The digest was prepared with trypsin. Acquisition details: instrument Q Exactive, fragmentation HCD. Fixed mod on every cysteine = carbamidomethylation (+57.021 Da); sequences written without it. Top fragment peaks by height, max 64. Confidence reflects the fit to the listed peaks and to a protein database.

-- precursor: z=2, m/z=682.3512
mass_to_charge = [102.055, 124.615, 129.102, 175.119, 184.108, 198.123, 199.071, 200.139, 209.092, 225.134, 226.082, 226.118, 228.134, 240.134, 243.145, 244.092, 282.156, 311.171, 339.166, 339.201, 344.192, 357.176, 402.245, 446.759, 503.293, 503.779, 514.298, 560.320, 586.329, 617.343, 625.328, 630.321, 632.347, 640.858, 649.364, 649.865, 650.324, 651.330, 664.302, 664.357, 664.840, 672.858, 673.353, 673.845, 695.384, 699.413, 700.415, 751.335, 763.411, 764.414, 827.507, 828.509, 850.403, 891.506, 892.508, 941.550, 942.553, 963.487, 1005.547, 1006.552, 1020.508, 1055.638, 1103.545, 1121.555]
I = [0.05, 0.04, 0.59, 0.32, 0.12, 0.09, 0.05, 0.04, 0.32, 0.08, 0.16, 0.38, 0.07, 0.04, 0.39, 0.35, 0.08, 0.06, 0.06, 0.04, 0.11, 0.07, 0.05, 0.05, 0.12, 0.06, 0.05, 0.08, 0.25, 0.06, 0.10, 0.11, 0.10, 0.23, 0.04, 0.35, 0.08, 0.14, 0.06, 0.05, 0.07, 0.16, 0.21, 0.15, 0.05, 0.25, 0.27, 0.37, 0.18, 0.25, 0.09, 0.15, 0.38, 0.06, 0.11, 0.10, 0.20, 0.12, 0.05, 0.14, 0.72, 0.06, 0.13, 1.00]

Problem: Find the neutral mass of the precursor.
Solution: (m/z − 1.00728) × 2 = 1362.688 Da.

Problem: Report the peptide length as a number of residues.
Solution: Residue count: 12.

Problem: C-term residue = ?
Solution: It is arginine (R).

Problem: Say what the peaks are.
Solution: 175.119 y1; 225.134 b2-H2O; 226.118 b2-NH3; 243.145 b2; 344.192 b3; 514.298 b5; 625.328 y11++; 664.302 y5; 751.335 y6; 850.403 y7; 963.487 y8; 1020.508 y9; 1103.545 y10-H2O; 1121.555 y10

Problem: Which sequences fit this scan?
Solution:
1) NKTGLVSSTWDR	near certain
Another precursor seems to contribute: ENLNKLM[Oxidation]TNLR [z=2] - 244.092 b2; 357.176 b3; 402.245 y3; 503.293 y4; 650.324 y5; 763.411 y6; 891.506 y7; 1005.547 y8